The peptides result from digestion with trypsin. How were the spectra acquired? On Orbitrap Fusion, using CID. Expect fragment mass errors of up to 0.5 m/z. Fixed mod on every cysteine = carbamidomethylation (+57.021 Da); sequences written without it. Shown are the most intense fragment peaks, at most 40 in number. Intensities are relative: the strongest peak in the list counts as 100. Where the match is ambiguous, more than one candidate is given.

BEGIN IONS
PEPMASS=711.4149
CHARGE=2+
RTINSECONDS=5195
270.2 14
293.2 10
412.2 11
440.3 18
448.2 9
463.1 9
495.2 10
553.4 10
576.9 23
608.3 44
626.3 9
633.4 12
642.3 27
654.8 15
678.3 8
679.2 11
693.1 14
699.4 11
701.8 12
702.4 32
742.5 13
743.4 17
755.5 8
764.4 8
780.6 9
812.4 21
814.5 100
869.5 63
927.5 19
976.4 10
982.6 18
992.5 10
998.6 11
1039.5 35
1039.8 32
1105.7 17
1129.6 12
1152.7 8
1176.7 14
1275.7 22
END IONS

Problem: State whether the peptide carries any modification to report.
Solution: No modifications to list.

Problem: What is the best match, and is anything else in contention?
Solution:
- IGVIGLGGLGHMAVK [99%]

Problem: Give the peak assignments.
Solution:
m/z 869.5: y9
m/z 1039.5: y11
m/z 702.4: prec-18^2+
m/z 642.3: y6
m/z 576.9: y12^2+
m/z 1275.7: b14
m/z 812.4: y8
m/z 982.6: y10
m/z 440.3: b5
m/z 1105.7: b12
m/z 654.8: y14^2+
m/z 1176.7: b13
m/z 270.2: b3
m/z 412.2: a5
m/z 553.4: b6
m/z 448.2: y4
m/z 780.6: b9
m/z 755.5: y7
m/z 1152.7: y12

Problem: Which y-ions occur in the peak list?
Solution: y4, y6, y7, y8, y9, y10, y11, y12 and y14.

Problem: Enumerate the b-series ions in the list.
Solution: b3, b5, b6, b9, b12, b13 and b14.

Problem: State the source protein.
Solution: Enoyl reductase (ER) domain-containing protein (AB1Y20_020016, A0AB34JWU6), residues 184 to 198.